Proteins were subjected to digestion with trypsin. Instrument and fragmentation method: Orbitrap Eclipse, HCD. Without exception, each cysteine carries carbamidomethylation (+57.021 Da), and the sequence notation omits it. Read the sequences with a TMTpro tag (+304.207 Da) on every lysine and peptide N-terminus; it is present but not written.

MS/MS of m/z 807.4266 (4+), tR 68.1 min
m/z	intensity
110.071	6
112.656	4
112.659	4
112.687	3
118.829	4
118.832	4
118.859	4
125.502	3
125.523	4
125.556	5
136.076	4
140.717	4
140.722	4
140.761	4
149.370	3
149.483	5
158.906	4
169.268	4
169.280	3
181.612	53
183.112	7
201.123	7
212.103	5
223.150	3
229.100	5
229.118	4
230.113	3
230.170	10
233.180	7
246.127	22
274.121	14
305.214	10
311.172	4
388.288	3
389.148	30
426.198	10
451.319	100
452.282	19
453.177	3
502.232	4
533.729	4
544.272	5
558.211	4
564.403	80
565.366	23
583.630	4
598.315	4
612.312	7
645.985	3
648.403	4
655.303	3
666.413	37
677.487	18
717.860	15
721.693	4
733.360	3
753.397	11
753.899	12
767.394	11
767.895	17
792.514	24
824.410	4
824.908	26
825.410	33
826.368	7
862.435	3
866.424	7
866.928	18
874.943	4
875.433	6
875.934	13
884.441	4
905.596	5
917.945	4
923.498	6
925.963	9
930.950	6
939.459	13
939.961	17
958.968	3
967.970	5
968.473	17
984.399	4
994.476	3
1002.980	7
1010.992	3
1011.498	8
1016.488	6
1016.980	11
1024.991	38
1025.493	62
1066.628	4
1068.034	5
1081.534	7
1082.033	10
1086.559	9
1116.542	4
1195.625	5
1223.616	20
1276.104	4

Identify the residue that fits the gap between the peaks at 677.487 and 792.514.
The spacing of 115.027 matches aspartate (D), whose residue mass is 115.027.

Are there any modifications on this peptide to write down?
No modification to report.

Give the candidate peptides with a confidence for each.
FLTPCYHPNVDTQGNICLDILK
Estimated confidence: very high
Next best: -

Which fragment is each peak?
y1: 451.319
y2: 564.403
y3: 677.487
y4: 792.514
y5: 905.596
b1: 452.282
b2: 565.366
b3: 666.413
b5: 923.498
b6: 1086.559
b7: 1223.616
b7(2+): 612.312
b9(2+): 717.860
b10(2+): 767.394
b11(2+): 824.908
b12(2+): 875.433
b13(2+): 939.459
b14(2+): 967.970
b15(2+): 1024.991
b16(2+): 1081.534
b3-H2O: 648.403
b12-H2O(2+): 866.424
b13-NH3(2+): 930.950
b14-H2O(2+): 958.968
b15-NH3(2+): 1016.488
a7: 1195.625
int. LD-CO: 201.123
int. PN: 212.103
int. LD: 229.118
int. TQ: 230.113
int. IC-CO: 246.127
int. IC: 274.121
int. PNV: 311.172
int. CLD: 389.148
int. PNVD: 426.198
int. ICLD: 502.232
int. PCYH: 558.211
int. PNVDTQ: 655.303
imm. H: 110.071
imm. Y: 136.076
whole tag: 305.214
b10(2+) 13C: 767.895
b11(2+) 13C: 825.410
b13(2+) 13C: 939.961
b15(2+) 13C: 1025.493
b16(2+) 13C: 1082.033